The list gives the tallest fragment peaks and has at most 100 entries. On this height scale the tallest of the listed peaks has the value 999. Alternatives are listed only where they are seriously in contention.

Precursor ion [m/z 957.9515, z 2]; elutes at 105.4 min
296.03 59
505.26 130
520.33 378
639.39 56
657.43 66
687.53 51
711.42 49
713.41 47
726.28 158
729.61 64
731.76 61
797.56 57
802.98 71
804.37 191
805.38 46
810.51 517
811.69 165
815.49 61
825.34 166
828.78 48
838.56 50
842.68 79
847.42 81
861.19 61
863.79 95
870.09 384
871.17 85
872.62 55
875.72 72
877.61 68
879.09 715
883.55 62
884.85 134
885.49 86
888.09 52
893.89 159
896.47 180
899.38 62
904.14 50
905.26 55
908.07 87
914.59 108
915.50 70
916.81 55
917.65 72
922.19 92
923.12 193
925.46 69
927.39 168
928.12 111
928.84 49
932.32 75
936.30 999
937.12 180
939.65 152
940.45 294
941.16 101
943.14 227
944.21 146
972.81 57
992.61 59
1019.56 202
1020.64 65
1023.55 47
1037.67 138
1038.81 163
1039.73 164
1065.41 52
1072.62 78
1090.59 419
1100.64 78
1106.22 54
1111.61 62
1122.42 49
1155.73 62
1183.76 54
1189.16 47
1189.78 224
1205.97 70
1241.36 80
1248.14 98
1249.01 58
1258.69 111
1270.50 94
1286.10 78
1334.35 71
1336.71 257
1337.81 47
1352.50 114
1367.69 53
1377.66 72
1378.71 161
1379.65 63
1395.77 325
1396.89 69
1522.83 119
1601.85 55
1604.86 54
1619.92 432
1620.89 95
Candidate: [+43.0058]-DHPWFVASQFHPEFK, 80% / another sequence or form, 20%
Measured neutral mass: 1913.888 Da
What each peak is: y4 520.33 | y5 657.43 | y6 804.37 | y8 1019.56 | y9 1090.59 | y10 1189.78 | y11 1336.71 | y12 1522.83 | y13 1619.92 | y13++ 810.51 | y14++ 879.09 | b2 296.03 | b5 726.28 | b6 825.34 | b7 896.47 | b9 1111.61 | b10 1258.69 | b11 1395.77 | y5-H2O 639.39 | y7-H2O 914.59 | y9-H2O 1072.62 | y13-H2O 1601.85 | y14-H2O++ 870.09 | b11-H2O 1377.66 | b11-NH3 1378.71 | b13-NH3 1604.86 | a6 797.56 | a11 1367.69 | y6 iso1 805.38 | y8 iso1 1020.64 | y11 iso1 1337.81 | b11-NH3 iso1 1379.65 | b11 iso1 1396.89 | y13 iso1 1620.89

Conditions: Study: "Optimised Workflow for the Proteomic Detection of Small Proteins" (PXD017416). The biological source of the sample is Bacillus subtilis subsp. subtilis str. 168. Enzyme used for proteolysis: trypsin. The technique used to fragment the peptides was CID. MS2 resolution: low (0.5 m/z tolerance).